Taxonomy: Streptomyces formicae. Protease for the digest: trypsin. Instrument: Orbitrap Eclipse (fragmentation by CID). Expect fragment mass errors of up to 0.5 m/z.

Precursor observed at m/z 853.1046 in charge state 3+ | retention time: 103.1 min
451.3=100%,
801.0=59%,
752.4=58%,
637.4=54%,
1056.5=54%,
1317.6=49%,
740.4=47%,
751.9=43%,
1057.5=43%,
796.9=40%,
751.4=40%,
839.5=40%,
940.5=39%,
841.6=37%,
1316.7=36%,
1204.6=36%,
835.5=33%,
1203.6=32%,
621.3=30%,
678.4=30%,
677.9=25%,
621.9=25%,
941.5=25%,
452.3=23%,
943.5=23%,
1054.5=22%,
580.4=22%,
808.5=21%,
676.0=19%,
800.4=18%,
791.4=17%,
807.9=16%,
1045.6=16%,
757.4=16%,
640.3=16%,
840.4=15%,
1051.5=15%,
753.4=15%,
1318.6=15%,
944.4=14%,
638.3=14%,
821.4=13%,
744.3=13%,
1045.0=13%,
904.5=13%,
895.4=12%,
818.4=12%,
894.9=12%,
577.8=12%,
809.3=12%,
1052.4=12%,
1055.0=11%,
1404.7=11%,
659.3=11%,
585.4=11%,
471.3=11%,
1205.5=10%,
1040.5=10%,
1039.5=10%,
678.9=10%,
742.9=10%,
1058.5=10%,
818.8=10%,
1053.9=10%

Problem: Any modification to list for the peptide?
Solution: Yes; a TMTpro tag on K20.

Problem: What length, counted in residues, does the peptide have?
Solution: Residues: 20.

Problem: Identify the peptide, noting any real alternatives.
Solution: INEIDGDWLFLSTLTSDGEK(+304.21)
Assignment confidence: 99%

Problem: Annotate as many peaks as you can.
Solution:
| m/z | ion |
|---|---|
| 451.3 | y1 |
| 452.3 | y1 iso1 |
| 577.8 | y8(2+) |
| 580.4 | y2 |
| 585.4 | b5 |
| 621.3 | y9(2+) |
| 637.4 | y3 |
| 638.3 | y3 iso1 |
| 659.3 | b11(2+) |
| 678.4 | y10(2+) |
| 751.9 | y11(2+) |
| 752.4 | y4 |
| 753.4 | y4 iso1 |
| 757.4 | b7 |
| 800.4 | b14-H2O(2+) |
| 807.9 | y12(2+) |
| 821.4 | y5-H2O |
| 839.5 | y5 |
| 840.4 | y5 iso1 |
| 940.5 | y6 |
| 941.5 | y6 iso1 |
| 943.5 | b8 |
| 944.4 | b8 iso1 |
| 1045.0 | b19-H2O(2+) or y16(2+) |
| 1054.5 | b19(2+) |
| 1056.5 | b9 |
| 1057.5 | b9 iso1 |
| 1203.6 | b10 |
| 1316.7 | b11 |

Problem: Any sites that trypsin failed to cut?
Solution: No site was missed.

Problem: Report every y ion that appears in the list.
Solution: y1, y2, y3, y4, y5, y6, y8, y9, y10, y11 and y12.

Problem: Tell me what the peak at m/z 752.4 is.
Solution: Ion y4 is the peak at m/z 752.4: the last 4 residues (DGEK), charge 1+.